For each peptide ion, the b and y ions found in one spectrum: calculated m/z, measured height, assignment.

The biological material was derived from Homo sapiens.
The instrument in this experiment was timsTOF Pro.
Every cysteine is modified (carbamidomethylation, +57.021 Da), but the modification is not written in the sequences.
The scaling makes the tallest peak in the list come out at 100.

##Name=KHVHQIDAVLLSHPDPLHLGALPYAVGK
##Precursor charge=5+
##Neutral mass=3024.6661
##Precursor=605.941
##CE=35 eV
#,mz,intensity (%),ion
1,251.648,100,b(4)(2+)
2,266.161,61,b(2)
3,303.203,12,y(3)
4,365.230,16,b(3)
5,372.219,59,b(6)(2+)
6,374.240,15,y(4)
7,429.733,30,b(7)(2+)
8,465.251,29,b(8)(2+)
9,502.288,75,b(4)
10,514.785,74,b(9)(2+)
11,537.303,30,y(5)
12,630.347,36,b(5)
13,634.356,60,y(6)
14,725.906,35,y(14)(2+)
15,739.915,88,b(13)(2+)
16,743.431,75,b(6)
17,747.440,26,y(7)
18,818.477,26,y(8)
19,845.955,27,b(15)(2+)
20,875.499,64,y(9)
21,886.478,14,y(17)(2+)
22,929.495,56,b(8)
23,951.023,45,b(17)(2+)
24,988.583,45,y(10)

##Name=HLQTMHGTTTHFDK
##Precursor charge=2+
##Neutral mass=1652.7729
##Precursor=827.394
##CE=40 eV
#,mz,intensity (%),ion
1,251.150,47,b(2)
2,262.140,55,y(2)
3,379.209,48,b(3)
4,409.208,100,y(3)
5,480.257,12,b(4)
6,546.267,56,y(4)
7,611.297,48,b(5)
8,647.315,23,y(5)
9,748.356,44,b(6)
10,748.362,58,y(6)
11,805.377,77,b(7)
12,849.410,16,y(7)
13,906.425,85,b(8)
14,906.432,25,y(8)
15,1043.490,41,y(9)
16,1108.520,73,b(10)
17,1245.579,27,b(11)
18,1275.579,27,y(11)
19,1392.648,22,b(12)
20,1403.637,12,y(12)

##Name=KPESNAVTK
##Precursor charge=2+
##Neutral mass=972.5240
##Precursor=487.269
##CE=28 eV
#,mz,intensity (%),ion
1,248.160,91,y(2)
2,355.198,81,b(3)
3,418.266,46,y(4)
4,532.309,22,y(5)
5,556.273,60,b(5)
6,619.341,46,y(6)
7,627.310,55,b(6)
8,726.378,52,b(7)
9,748.384,11,y(7)
10,827.426,50,b(8)
11,845.436,100,y(8)

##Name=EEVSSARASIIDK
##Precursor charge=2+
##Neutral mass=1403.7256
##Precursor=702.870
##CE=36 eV
#,mz,intensity (%),ion
1,358.161,68,b(3)
2,445.193,87,b(4)
3,488.308,93,y(4)
4,873.515,68,y(8)
5,917.432,100,b(9)
6,1030.516,60,b(10)

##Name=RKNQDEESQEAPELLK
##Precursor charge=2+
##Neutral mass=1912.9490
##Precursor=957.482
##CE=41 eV
#,mz,intensity (%),ion
1,373.281,66,y(3)
2,599.376,90,y(5)
3,642.332,78,b(5)
4,670.413,60,y(6)
5,771.374,94,b(6)
6,1014.547,90,y(9)
7,1315.587,100,b(11)

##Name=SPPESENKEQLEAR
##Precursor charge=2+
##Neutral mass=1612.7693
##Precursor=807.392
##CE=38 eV
#,mz,intensity (%),ion
1,246.156,100,y(2)
2,375.199,48,y(3)
3,411.187,40,b(4)
4,488.283,36,y(4)
5,616.341,40,y(5)
6,627.262,87,b(6)
7,741.305,43,b(7)
8,745.384,43,y(6)
9,873.479,50,y(7)
10,1126.501,15,b(10)
11,1203.596,29,y(10)
12,1332.639,54,y(11)
13,1429.692,62,y(12)

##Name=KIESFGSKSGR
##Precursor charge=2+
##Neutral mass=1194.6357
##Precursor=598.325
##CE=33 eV
#,mz,intensity (%),ion
1,242.186,10,b(2)
2,319.172,23,y(3)
3,371.229,10,b(3)
4,447.267,28,y(4)
5,458.261,49,b(4)
6,534.299,24,y(5)
7,591.321,20,y(6)
8,738.389,100,y(7)
9,749.383,10,b(7)
10,1021.531,23,b(10)

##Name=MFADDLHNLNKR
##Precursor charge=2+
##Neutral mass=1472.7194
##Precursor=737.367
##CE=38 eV
#,mz,intensity (%),ion
1,279.116,27,b(2)
2,303.214,25,y(2)
3,350.153,27,b(3)
4,417.257,35,y(3)
5,530.341,28,y(4)
6,580.207,29,b(5)
7,644.384,30,y(5)
8,781.443,100,y(6)
9,830.350,27,b(7)
10,894.527,11,y(7)
11,944.393,12,b(8)
12,1009.554,37,y(8)
13,1057.477,22,b(9)
14,1124.581,5,y(9)
15,1195.618,40,y(10)

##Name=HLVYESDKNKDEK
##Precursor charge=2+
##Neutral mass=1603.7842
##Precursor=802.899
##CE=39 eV
#,mz,intensity (%),ion
1,251.150,92,b(2)
2,276.155,100,y(2)
3,350.219,70,b(3)
4,391.182,31,y(3)
5,513.282,34,b(4)
6,519.277,26,y(4)
7,633.320,40,y(5)
8,642.325,33,b(5)
9,729.357,14,b(6)
10,761.415,56,y(6)
11,844.384,31,b(7)
12,876.442,9,y(7)
13,963.474,11,y(8)
14,972.479,20,b(8)
15,1086.521,11,b(9)
16,1092.517,8,y(9)
17,1214.616,12,b(10)
18,1255.580,36,y(10)
19,1329.643,29,b(11)
20,1354.649,40,y(11)
21,1458.686,19,b(12)
22,1467.733,13,y(12)

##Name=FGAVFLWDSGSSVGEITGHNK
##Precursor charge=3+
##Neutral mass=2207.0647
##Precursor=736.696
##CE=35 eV
#,mz,intensity (%),ion
1,276.134,36,b(3)
2,375.203,36,b(4)
3,455.236,92,y(4)
4,522.271,93,b(5)
5,556.284,100,y(5)
6,635.355,17,b(6)
7,636.813,19,y(13)(2+)
8,669.368,81,y(6)
9,694.326,69,y(14)(2+)
10,798.410,19,y(7)
11,843.908,20,y(16)(2+)
12,855.432,85,y(8)
13,954.500,73,y(9)
14,1031.487,97,b(20)(2+)
15,1185.586,68,y(12)

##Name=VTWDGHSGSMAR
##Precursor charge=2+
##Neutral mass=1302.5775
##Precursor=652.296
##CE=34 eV
#,mz,intensity (%),ion
1,201.123,73,b(2)
2,246.156,66,y(2)
3,377.197,9,y(3)
4,464.229,58,y(4)
5,502.230,62,b(4)
6,521.250,50,y(5)
7,559.251,50,b(5)
8,608.282,100,y(6)
9,696.310,45,b(6)
10,745.341,23,y(7)
11,783.342,9,b(7)
12,802.362,57,y(8)
13,917.389,82,y(9)
14,927.396,31,b(9)
15,1103.469,49,y(10)
16,1204.516,37,y(11)

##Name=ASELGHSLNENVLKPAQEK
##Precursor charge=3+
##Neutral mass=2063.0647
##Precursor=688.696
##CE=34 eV
#,mz,intensity (%),ion
1,288.119,17,b(3)
2,350.703,17,y(6)(2+)
3,398.203,9,b(8)(2+)
4,401.203,11,b(4)
5,404.214,8,y(3)
6,407.245,10,y(7)(2+)
7,455.225,21,b(9)(2+)
8,456.779,18,y(8)(2+)
9,458.225,9,b(5)
10,475.251,28,y(4)
11,513.801,26,y(9)(2+)
12,519.746,24,b(10)(2+)
13,572.304,100,y(5)
14,576.768,31,b(11)(2+)
15,578.322,10,y(10)(2+)
16,595.283,10,b(6)
17,626.302,20,b(12)(2+)
18,635.344,14,y(11)(2+)
19,682.315,12,b(7)
20,682.844,13,b(13)(2+)
21,691.886,12,y(12)(2+)
22,700.399,31,y(6)
23,735.402,9,y(13)(2+)
24,795.400,14,b(8)
25,795.418,7,b(15)(2+)
26,803.931,12,y(14)(2+)
27,813.483,36,y(7)
28,830.936,3,b(16)(2+)
29,832.442,24,y(15)(2+)
30,888.984,8,y(16)(2+)
31,909.442,10,b(9)
32,912.551,7,y(8)
33,953.505,9,y(17)(2+)
34,959.487,3,b(18)(2+)
35,997.021,18,y(18)(2+)
36,1026.594,14,y(9)
37,1038.485,5,b(10)
38,1152.528,8,b(11)
39,1155.637,2,y(10)
40,1251.596,2,b(12)
41,1364.680,2,b(13)

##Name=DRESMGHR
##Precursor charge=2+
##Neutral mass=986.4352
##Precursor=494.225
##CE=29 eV
#,mz,intensity (%),ion
1,272.135,70,b(2)
2,369.199,91,y(3)
3,587.272,51,y(5)
4,676.272,100,b(6)
5,716.314,46,y(6)
6,813.331,87,b(7)

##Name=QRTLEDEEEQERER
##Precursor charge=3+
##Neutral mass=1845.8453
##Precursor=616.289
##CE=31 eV
#,mz,intensity (%),ion
1,285.167,29,b(2)
2,295.156,75,y(4)(2+)
3,304.162,49,y(2)
4,359.186,11,y(5)(2+)
5,386.215,25,b(3)
6,423.707,100,y(6)(2+)
7,460.263,40,y(3)
8,488.228,72,y(7)(2+)
9,499.299,46,b(4)
10,552.749,89,y(8)(2+)
11,565.752,88,b(9)(2+)
12,589.305,33,y(4)
13,610.263,53,y(9)(2+)
14,628.341,48,b(5)
15,674.784,30,y(10)(2+)
16,717.364,72,y(5)
17,731.326,48,y(11)(2+)
18,743.368,52,b(6)
19,781.850,59,y(12)(2+)
20,836.874,56,b(13)(2+)
21,872.411,12,b(7)
22,975.449,24,y(7)
23,1001.453,16,b(8)
24,1104.492,62,y(8)